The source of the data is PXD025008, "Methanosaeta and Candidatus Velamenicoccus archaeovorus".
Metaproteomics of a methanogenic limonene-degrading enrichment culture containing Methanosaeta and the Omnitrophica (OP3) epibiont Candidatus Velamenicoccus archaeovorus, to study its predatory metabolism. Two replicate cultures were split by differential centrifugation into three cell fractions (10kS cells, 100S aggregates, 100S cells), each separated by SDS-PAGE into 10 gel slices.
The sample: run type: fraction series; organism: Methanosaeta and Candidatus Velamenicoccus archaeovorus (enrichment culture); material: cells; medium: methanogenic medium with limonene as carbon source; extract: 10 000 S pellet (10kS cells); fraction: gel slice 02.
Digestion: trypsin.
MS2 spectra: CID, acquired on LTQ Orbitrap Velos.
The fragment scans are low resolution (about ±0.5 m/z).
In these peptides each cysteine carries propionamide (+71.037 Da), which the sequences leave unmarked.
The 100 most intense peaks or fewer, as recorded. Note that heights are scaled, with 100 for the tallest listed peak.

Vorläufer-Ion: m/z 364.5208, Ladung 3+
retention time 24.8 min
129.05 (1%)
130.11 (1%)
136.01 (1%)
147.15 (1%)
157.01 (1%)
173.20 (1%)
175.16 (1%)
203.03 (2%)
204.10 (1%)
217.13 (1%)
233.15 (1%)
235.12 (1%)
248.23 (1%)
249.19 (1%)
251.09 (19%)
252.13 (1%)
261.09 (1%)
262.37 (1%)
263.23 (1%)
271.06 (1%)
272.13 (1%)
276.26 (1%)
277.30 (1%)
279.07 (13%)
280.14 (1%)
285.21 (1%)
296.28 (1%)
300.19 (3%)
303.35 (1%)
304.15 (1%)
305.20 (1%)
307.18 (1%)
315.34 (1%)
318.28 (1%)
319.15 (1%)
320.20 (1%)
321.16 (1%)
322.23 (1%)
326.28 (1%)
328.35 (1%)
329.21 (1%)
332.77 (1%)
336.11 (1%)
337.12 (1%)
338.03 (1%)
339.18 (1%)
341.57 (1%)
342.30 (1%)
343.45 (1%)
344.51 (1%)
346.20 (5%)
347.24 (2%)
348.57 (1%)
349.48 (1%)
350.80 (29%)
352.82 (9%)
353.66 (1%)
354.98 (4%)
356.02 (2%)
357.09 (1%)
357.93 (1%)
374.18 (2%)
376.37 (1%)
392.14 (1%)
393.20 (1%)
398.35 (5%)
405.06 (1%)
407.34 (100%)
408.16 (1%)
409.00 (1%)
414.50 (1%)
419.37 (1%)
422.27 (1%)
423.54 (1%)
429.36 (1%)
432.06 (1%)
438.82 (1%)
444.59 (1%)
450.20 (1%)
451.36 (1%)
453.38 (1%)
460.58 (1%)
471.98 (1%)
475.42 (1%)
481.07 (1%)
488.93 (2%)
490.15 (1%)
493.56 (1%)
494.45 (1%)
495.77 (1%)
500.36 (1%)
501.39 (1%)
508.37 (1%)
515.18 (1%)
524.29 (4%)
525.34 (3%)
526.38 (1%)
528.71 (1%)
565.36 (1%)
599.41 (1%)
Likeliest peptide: DYITVHTSR (prob. 0.99)
Modified residues: none; Theoretical neutral mass: 1090.5407 Da; Precursor neutral mass: 1090.541 Da; Stretches of unproven order: V5-R9
Fragment annotation:
251.09 → a2+ or y4++
279.07 → b2+
300.19 → y5++
346.20 → y3-NH3+
350.80 → y6++
398.35 → y7-H2O++
407.34 → y7++
488.93 → y8++